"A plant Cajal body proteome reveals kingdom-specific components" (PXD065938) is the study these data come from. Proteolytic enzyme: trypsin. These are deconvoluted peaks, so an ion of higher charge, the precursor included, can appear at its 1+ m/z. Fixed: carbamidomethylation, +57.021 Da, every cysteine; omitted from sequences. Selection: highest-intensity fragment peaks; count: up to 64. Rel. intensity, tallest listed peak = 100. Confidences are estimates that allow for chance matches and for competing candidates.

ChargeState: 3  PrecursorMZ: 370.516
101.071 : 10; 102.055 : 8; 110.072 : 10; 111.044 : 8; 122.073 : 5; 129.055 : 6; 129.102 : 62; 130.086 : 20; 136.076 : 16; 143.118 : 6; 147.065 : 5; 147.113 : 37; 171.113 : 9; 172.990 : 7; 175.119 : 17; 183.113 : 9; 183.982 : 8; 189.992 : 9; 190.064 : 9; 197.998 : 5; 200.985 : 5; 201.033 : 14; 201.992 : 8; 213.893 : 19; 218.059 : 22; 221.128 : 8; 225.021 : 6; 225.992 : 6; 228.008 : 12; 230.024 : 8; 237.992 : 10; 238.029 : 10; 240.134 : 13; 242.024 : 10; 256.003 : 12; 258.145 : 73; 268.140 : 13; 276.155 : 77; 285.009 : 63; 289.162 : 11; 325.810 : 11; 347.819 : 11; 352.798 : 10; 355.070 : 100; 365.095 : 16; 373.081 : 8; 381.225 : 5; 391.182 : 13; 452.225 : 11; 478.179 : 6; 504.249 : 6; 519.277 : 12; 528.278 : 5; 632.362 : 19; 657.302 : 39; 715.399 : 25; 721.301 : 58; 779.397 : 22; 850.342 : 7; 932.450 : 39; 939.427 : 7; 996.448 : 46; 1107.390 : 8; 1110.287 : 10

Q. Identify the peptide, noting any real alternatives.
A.
- IGCM(ox)LKDEK | 0.99

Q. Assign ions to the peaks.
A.
imm. E: 102.055
y(1)-H2O: 129.102
y(1)-NH3: 130.086
a(2): 143.118
y(1): 147.113
b(2): 171.113
y(2)-H2O: 258.145
y(2): 276.155
internal GCM(ox): 365.095
y(3): 391.182
b(4): 478.179
internal M(ox)LKD: 504.249
y(4): 519.277
y(5): 632.362
y(6)-CH4SO: 715.399
y(6): 779.397
y(8)-CH4SO: 932.450
y(7): 939.427
y(8): 996.448

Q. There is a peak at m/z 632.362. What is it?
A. It is y(5) at m/z 632.362: the last 5 residues (LKDEK), charge 1+.

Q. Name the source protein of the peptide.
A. 4-hydroxyphenylpyruvate dioxygenase (LOC104220829, A0A1U7VUP9, Nicotiana sylvestris), residues 397 to 405; number of other genes with the same peptide: 1.

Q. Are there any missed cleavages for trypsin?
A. It contains 1, located after K6.

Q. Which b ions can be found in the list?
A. b2 and b4.